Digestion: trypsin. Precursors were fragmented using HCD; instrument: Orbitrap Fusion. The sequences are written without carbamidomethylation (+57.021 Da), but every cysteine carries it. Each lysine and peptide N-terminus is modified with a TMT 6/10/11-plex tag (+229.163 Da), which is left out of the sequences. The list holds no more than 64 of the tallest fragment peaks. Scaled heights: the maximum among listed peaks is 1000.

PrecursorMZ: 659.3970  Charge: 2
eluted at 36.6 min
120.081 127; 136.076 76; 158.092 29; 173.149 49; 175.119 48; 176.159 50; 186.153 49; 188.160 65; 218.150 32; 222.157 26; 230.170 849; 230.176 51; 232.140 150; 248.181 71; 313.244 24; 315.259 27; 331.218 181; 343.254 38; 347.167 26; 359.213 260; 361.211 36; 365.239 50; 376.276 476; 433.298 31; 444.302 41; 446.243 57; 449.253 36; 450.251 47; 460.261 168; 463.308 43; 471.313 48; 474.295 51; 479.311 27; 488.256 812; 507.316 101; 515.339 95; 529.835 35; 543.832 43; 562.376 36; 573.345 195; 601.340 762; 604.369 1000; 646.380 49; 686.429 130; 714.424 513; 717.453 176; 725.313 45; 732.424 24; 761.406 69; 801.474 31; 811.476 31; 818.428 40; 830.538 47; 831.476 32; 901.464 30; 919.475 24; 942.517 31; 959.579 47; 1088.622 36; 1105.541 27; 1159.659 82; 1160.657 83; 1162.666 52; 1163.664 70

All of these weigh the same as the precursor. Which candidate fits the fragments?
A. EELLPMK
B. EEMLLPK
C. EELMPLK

EELLPMK, option A.

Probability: 99%
Explained peaks: 230.170 whole tag, 331.218 a1, 359.213 b1, 376.276 y1, 460.261 a2, 488.256 b2, 507.316 y2, 573.345 a3, 601.340 b3, 604.369 y3, 686.429 a4, 714.424 b4, 717.453 y4, 811.476 b5, 830.538 y5, 942.517 b6, 959.579 y6